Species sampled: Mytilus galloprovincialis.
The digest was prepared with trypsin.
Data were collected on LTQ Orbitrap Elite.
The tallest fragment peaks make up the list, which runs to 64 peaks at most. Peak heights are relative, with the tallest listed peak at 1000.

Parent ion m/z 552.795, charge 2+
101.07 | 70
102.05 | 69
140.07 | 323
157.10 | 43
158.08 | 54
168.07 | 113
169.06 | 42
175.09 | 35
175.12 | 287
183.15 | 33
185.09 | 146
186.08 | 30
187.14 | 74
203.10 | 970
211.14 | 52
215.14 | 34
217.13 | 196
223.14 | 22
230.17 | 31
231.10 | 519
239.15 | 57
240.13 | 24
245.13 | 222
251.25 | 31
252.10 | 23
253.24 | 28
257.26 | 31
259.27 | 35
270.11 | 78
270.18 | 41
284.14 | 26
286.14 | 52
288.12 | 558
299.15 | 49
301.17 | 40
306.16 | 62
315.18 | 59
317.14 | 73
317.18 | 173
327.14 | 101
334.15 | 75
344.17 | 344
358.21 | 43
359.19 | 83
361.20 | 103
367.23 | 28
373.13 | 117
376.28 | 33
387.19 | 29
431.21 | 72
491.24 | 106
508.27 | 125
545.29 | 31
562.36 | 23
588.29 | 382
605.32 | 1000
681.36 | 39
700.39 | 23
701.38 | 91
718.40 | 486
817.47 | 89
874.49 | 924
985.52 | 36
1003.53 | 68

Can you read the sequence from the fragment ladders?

The uncharged mass of the precursor at m/z 552.795 (2+) is 1103.575 Da.

With water plus a proton (19.018) as the starting point, the y ladder from the C-terminus reads:
y1 175.12: +156.10 = R
y2 361.20: +186.08 = W
y3 508.27: +147.07 = F
y4 605.32: +97.05 = P
y5 718.40: +113.08 = L/I
y6 817.47: +99.07 = V
y7 874.49: +57.02 = G
y8 1003.53: +129.04 = E
Beyond the last y ion, up to the whole peptide (MH+): 101.05 = T

b ladder from the N-terminus, baseline proton = 1.007:
b2 231.10: +230.09 = tentatively E + T, or M + V, order unknown
b3 288.12: +57.02 = G
b4 387.19: +99.07 = V

The peptide comes out as TEGVLPFWR, calculated mass 1103.576 Da. Caveat: nothing in these steps tells L from I.

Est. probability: 99%
Explained peaks: imm. E (102.05); int GV (157.10); y1 (175.12); int LP-CO (183.15); a2 (203.10); int LP (211.14); int PF-CO (217.13); b2 (231.10); int PF (245.13); b3-H2O (270.11); int GVL (270.18); int EGV (286.14); b3 (288.12); int FW-CO (306.16); int FW (334.15); y2-NH3 (344.17); int LPF (358.21); a4 (359.19); y2 (361.20); int GVLP (367.23); b4 (387.19); int PFW (431.21); y3-NH3 (491.24); y3 (508.27); y4-NH3 (588.29); y4 (605.32); y5-NH3 (701.38); y5 (718.40); y6 (817.47); y7 (874.49); y8-H2O (985.52); y8 (1003.53)